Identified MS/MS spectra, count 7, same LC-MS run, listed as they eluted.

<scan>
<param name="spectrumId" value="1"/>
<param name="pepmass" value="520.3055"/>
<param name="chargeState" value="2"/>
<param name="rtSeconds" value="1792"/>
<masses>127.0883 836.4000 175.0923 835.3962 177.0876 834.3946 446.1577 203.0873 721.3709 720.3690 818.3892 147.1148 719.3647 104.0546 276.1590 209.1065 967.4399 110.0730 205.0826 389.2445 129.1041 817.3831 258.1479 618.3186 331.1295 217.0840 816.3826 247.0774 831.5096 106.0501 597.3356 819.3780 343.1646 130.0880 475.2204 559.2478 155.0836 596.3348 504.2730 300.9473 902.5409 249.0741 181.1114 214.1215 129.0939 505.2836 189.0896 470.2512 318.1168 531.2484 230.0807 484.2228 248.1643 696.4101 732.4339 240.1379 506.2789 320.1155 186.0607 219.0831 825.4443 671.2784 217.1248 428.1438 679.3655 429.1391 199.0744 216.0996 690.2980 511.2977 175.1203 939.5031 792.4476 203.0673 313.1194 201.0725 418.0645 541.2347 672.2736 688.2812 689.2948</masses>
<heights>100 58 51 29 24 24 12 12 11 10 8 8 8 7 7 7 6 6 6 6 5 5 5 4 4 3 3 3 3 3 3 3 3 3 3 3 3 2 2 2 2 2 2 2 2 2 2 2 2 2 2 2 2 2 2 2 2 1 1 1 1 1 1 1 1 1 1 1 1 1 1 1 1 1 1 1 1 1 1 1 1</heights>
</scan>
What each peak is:
147.1148: y1
248.1643: y2
732.4339: y7
831.5096: y8
902.5409: y9
209.1065: b2
679.3655: b7
792.4476: b8
129.1041: y1-18
130.0880: y1-17
181.1114: a2
511.2977: p-18(2+)
110.0730: imm H
Hits:
1. HAVQVSGLTK, probability 90%

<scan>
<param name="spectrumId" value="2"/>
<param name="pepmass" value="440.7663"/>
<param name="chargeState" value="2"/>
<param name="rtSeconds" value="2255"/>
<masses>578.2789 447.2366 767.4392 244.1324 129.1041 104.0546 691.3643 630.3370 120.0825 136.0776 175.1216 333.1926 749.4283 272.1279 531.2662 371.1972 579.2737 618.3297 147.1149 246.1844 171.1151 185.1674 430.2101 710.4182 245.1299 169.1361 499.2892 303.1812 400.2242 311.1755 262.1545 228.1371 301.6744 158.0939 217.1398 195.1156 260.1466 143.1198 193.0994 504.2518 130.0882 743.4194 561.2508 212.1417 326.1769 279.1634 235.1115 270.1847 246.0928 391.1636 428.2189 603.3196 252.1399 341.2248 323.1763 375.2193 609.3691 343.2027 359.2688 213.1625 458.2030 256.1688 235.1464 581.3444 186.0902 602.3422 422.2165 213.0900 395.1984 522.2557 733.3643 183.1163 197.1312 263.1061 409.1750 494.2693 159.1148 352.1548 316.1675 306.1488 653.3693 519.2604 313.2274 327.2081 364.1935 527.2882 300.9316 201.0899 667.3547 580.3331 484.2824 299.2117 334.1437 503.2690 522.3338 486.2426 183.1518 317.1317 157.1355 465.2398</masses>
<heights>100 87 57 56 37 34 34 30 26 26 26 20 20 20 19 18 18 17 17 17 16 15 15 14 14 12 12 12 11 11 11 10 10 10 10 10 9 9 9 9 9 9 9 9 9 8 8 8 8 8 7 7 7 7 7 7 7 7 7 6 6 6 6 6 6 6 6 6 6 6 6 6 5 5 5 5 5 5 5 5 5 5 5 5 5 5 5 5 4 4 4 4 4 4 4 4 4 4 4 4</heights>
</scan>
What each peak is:
147.1149: y1
246.1844: y2
359.2688: y3
522.3338: y4
609.3691: y5
710.4182: y6
767.4392: y7
171.1151: b2
129.1041: y1-18
130.0882: y1-17
749.4283: y7-18
375.2193: y7-18(2+)
504.2518: b5-18
143.1198: a2
136.0776: imm Y
Hits:
1. IGTSYIVK, probability 99%

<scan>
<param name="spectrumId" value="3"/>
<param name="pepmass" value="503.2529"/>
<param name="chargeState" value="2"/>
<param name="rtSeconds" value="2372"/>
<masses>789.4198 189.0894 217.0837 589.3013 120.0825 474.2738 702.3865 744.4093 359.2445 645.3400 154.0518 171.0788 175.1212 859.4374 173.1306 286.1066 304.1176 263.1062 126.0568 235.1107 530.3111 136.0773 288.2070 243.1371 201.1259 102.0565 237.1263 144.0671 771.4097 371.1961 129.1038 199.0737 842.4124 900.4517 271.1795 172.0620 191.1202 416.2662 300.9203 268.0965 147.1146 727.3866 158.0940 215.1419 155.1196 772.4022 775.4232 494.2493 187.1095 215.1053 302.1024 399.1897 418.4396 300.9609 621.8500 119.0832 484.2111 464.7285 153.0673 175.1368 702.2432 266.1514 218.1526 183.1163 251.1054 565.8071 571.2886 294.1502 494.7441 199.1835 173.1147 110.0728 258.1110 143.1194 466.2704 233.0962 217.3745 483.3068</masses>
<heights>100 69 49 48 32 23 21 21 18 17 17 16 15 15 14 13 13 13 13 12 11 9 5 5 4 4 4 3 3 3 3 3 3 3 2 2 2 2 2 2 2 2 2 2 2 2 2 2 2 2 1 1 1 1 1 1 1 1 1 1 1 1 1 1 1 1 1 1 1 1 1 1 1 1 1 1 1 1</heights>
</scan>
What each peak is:
175.1212: y1
288.2070: y2
359.2445: y3
474.2738: y4
589.3013: y5
702.3865: y6
789.4198: y7
217.0837: b2
304.1176: b3
158.0940: y1-17
271.1795: y2-17
571.2886: y5-18
771.4097: y7-18
900.4517: y8-18
199.0737: b2-18
286.1066: b3-18
399.1897: b4-18
189.0894: a2
494.2493: p-18(2+)
494.7441: p-17(2+)
173.1306: int. SL-28
183.1163: int. SL-18
201.1259: int. SL
302.1024: int. DDA
102.0565: imm E
Hits:
1. SESLDDALR, probability 99%
Probable co-eluting peptide: FDVDNQLR [z=2] - b2 263.1062, y3 416.2662, y4 530.3111, y5 645.3400, y6 744.4093, y7 859.4374

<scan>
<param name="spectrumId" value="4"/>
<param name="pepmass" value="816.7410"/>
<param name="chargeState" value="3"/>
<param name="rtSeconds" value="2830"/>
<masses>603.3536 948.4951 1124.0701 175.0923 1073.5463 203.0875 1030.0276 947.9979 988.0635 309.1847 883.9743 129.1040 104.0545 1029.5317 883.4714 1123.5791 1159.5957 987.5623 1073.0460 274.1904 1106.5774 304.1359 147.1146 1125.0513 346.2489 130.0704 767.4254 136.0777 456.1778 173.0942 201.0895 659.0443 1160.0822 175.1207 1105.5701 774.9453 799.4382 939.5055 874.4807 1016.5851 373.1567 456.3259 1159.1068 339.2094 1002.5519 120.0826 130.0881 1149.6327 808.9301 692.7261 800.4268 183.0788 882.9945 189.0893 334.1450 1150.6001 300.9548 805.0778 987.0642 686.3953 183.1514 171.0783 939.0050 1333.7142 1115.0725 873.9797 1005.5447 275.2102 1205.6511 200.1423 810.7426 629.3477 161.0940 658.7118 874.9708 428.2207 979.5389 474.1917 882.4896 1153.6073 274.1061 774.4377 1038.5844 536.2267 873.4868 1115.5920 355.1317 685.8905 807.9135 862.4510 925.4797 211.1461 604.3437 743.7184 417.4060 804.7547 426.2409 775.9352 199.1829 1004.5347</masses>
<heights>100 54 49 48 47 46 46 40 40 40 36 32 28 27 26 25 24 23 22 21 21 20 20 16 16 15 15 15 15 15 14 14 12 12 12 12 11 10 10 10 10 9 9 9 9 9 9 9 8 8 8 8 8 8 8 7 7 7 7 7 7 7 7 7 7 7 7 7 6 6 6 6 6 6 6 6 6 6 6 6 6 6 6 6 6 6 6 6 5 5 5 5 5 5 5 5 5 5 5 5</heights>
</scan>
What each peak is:
147.1146: y1
275.2102: y2
346.2489: y3
629.3477: y11(2+)
685.8905: y12(2+)
767.4254: y13(2+)
883.4714: y15(2+)
947.9979: y16(2+)
1029.5317: y17(2+)
1073.0460: y18(2+)
1123.5791: y19(2+)
203.0875: b2
304.1359: b3
129.1040: y1-18
130.0881: y1-17
373.1567: b4-18
536.2267: b5-18
175.0923: a2
810.7426: p-18(3+)
274.1061: int. SDA
104.0545: imm M
136.0777: imm Y
686.3953: y12(2+)+i
883.9743: y15(2+)+i
948.4951: y16(2+)+i
1030.0276: y17(2+)+i
1073.5463: y18(2+)+i
Hits:
1. MATSYEMTYIVRPDLESDAKK, probability 99%

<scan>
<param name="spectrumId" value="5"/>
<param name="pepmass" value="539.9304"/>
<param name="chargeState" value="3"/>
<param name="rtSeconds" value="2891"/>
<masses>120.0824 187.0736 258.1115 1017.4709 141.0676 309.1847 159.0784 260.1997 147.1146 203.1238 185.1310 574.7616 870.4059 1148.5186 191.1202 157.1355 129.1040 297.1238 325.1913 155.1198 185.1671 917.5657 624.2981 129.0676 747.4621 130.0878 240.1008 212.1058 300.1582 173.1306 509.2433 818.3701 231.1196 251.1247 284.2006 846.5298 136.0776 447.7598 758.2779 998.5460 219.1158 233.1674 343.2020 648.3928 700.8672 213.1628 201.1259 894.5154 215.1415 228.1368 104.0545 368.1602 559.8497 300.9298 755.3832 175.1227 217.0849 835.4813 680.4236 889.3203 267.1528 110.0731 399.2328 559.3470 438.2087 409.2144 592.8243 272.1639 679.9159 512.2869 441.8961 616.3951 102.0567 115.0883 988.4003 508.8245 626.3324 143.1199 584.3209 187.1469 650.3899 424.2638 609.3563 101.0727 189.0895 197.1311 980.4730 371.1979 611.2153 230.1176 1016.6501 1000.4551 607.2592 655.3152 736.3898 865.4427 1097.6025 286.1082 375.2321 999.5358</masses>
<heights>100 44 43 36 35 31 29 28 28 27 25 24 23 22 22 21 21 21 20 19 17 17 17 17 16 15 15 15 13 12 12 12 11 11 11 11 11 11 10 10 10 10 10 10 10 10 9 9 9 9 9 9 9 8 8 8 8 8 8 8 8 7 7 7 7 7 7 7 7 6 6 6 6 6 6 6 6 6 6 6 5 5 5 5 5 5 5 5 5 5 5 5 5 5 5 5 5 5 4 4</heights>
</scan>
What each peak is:
147.1146: y1
260.1997: y2
375.2321: y3
512.2869: y4
626.3324: y5
755.3832: y6
870.4059: y7
1017.4709: y8
509.2433: y8(2+)
1148.5186: y9
574.7616: y9(2+)
624.2981: y10(2+)
187.0736: b2
258.1115: b3
371.1979: b4
129.1040: y1-18
130.0878: y1-17
1000.4551: y8-17
240.1008: b3-18
159.0784: a2
230.1176: a3
343.2020: a4
284.2006: int. ALV
300.1582: int. DAL
102.0567: imm E
104.0545: imm M
110.0731: imm H
120.0824: imm F
Hits:
1. ADALVMFDENHDIK, probability 99%
Probable co-eluting peptide: EQGALTVAVVTRPFK [z=3] - y5 648.3928, y6 747.4621, y7 846.5298, y8 917.5657

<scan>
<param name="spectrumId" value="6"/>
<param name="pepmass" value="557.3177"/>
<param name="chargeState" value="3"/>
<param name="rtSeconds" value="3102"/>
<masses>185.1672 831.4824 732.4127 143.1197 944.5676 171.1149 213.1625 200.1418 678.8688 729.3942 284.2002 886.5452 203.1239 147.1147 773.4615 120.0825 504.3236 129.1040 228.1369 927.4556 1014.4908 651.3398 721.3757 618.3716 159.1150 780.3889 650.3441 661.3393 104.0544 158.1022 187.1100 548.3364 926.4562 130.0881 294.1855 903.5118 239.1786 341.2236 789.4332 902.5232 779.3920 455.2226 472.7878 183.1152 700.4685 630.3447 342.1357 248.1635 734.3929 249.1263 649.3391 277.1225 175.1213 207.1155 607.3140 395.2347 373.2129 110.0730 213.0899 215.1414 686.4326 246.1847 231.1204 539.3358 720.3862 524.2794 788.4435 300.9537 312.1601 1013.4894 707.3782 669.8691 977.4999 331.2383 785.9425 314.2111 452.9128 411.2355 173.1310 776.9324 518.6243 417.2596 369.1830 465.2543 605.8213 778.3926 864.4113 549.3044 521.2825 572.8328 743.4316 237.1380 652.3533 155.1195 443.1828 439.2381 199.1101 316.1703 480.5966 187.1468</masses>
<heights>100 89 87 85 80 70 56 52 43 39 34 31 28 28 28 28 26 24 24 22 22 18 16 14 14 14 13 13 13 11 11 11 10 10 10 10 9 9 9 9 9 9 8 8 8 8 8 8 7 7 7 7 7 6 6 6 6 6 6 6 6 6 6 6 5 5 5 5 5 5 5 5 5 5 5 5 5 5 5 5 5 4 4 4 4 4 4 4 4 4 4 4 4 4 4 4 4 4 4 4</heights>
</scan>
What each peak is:
147.1147: y1
248.1635: y2
395.2347: y3
524.2794: y4
661.3393: y5
789.4332: y6
902.5232: y7
572.8328: y9(2+)
630.3447: y10(2+)
678.8688: y11(2+)
452.9128: y11(3+)
729.3942: y12(2+)
785.9425: y13(2+)
213.1625: b2
314.2111: b3
129.1040: y1-18
130.0881: y1-17
669.8691: y11-18(2+)
720.3862: y12-18(2+)
776.9324: y13-18(2+)
185.1672: a2
342.1357: int. PDE
443.1828: int. TPDE
455.2226: int. PDEI
110.0730: imm H
120.0825: imm F
Hits:
1. VLTPDEILKHEFTK, probability 99%

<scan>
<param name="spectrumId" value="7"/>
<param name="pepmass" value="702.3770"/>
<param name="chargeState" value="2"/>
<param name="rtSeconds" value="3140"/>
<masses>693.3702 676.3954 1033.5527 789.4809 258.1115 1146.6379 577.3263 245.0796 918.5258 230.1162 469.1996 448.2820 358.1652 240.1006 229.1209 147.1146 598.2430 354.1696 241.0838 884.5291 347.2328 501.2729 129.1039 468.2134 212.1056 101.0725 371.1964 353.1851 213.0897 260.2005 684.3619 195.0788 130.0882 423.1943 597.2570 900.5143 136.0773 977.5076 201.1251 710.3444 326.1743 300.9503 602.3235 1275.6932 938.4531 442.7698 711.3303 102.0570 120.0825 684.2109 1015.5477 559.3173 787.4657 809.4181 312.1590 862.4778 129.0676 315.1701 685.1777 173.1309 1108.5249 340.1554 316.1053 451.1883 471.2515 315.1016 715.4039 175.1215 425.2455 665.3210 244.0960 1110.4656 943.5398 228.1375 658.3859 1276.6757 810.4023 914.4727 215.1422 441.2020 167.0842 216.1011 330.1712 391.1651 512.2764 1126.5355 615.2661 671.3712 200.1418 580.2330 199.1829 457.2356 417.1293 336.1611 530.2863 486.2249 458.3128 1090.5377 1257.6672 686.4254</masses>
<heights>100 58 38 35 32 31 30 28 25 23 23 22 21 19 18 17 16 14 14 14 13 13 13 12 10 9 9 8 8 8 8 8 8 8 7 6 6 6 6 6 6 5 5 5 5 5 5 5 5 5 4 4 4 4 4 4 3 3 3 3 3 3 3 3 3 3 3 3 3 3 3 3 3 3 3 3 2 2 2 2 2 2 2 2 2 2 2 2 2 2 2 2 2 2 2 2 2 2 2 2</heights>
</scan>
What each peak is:
147.1146: y1
260.2005: y2
347.2328: y3
448.2820: y4
577.3263: y5
676.3954: y6
789.4809: y7
918.5258: y8
1033.5527: y9
1146.6379: y10
1275.6932: y11
258.1115: b2
371.1964: b3
486.2249: b4
615.2661: b5
129.1039: y1-18
130.0882: y1-17
559.3173: y5-18
658.3859: y6-18
900.5143: y8-18
1015.5477: y9-18
1257.6672: y11-18
240.1006: b2-18
241.0838: b2-17
353.1851: b3-18
354.1696: b3-17
468.2134: b4-18
469.1996: b4-17
597.2570: b5-18
598.2430: b5-17
710.3444: b6-18
711.3303: b6-17
809.4181: b7-18
810.4023: b7-17
938.4531: b8-18
1126.5355: b10-18
101.0725: a1
230.1162: a2
693.3702: p-18(2+)
173.1309: int. SL-28
201.1251: int. SL
229.1209: int. LD
245.0796: int. DE
312.1590: int. VET-18
330.1712: int. VET
340.1554: int. ELD-18
358.1652: int. ELD
457.2356: int. DEIV
471.2515: int. LDEI
102.0570: imm E
Hits:
1. QELDEIVETSLK, probability 99%

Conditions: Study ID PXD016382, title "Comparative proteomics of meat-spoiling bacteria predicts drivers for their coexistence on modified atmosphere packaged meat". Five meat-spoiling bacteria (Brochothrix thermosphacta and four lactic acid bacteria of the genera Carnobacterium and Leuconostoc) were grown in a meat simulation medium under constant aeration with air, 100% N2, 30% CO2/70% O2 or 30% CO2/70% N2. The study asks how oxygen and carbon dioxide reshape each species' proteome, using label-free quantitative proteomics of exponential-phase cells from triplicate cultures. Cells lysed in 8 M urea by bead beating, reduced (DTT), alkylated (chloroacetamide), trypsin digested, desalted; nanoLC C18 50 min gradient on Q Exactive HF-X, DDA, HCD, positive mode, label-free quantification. Sample conditions: material: bacterial cells; medium: meat simulation medium; time: exponential growth phase. The sample was digested using trypsin. Mass spectrometer: Q Exactive HF-X. Fragmentation method: HCD.